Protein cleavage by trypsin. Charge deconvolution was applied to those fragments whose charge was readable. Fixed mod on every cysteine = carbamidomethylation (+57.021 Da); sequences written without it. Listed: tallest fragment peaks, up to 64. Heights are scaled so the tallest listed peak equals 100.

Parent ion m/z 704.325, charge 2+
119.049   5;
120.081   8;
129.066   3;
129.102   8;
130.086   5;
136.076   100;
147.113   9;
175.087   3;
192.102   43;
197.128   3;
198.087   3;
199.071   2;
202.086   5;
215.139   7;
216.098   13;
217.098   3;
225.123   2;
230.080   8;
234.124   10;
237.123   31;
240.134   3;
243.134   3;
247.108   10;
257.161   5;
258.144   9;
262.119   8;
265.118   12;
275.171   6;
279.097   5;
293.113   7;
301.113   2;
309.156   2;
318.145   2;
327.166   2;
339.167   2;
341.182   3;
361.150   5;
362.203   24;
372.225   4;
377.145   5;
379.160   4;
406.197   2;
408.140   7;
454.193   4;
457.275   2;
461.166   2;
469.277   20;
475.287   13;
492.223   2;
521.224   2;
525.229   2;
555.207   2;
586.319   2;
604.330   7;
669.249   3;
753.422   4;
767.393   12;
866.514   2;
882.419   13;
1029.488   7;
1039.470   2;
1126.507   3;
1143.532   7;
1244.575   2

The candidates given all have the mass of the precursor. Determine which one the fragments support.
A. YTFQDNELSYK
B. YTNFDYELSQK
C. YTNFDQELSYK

Option: B; peptide: YTNFDYELSQK.

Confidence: 99%
Ion assignments:
120.081 → F immonium
129.102 → y1-H2O
130.086 → y1-NH3
136.076 → Y immonium
147.113 → y1
198.087 → int. TN-H2O
215.139 → int. EL-CO
216.098 → int. TN
225.123 → int. EL-H2O
234.124 → int. NF-CO
237.123 → a2
243.134 → int. EL
247.108 → b2-H2O
257.161 → y2-H2O
258.144 → y2-NH3
262.119 → int. NF
265.118 → b2
275.171 → y2
279.097 → int. DY
293.113 → int. YE
361.150 → b3-H2O
362.203 → y3
377.145 → int. NFD
379.160 → b3
406.197 → int. YEL
408.140 → int. DYE
457.275 → y4-H2O
475.287 → y4
521.224 → int. DYEL
555.207 → int. FDYE
586.319 → y5-H2O
604.330 → y5
767.393 → y6
882.419 → y7
1029.488 → y8
1126.507 → y9-NH3
1143.532 → y9
1244.575 → y10